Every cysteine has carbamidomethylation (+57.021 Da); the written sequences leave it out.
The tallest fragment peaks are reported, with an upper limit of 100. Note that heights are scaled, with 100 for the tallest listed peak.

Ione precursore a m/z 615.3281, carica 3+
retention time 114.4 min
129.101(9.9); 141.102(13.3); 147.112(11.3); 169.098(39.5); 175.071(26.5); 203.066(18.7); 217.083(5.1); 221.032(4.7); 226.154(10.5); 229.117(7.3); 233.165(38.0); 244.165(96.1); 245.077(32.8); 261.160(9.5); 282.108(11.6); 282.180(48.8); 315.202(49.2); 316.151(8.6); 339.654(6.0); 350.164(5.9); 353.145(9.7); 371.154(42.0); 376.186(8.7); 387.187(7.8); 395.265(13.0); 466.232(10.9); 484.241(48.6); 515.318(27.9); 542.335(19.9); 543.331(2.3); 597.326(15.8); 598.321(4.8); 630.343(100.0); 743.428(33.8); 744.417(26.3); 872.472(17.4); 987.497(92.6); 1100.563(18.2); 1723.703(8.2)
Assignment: N[Deamidated]SPAIIFIDEIDSIAPK
Confidence: 0.98
PTMs: deamidation on N1 | Formula: C84H134N18O28 | Theoretical neutral mass: 1842.9615 Da | Precursor error: +0.5 ppm | Share of listed intensity explained: 92% | Bonds covered: 12 of 16 | Protein match: CDC48 protein (SMACR_00109, A0A8S8ZNS3) | Observed mass: 1842.962 Da
Identified fragments:
ion	m/z
y1-H2O	129.101
internal PA-CO	141.102
y1	147.112
internal PA	169.098
a2	175.071
b2	203.066
internal DE-CO	217.083
y2-H2O	226.154
internal ID	229.117
internal IF-CO	233.165
y2	244.165
internal DE	245.077
internal IF	261.160
b3-H2O	282.108
internal PAI	282.180
y3	315.202
internal IDS	316.151
b4-H2O	353.145
b4	371.154
internal FID	376.186
internal DSIA	387.187
internal PAII	395.265
b5-H2O	466.232
b5	484.241
y5	515.318
internal PAIIF	542.335
b6	597.326
y6	630.343
y7	743.428
y8	872.472
y9	987.497

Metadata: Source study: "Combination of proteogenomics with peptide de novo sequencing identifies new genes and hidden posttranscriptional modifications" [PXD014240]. This sample is of Sordaria macrospora origin. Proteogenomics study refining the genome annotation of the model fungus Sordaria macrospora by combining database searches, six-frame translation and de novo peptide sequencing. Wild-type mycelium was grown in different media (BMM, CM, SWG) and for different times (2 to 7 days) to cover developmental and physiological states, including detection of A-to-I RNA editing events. Sample conditions: strain: R19027 (wild type); genotype: wild type; genome: PRJNA391581; material: mycelium; time: 7 days; medium: BMM liquid medium; method: trypsin digestion, pH 8. Enzymatic digestion was performed using trypsin.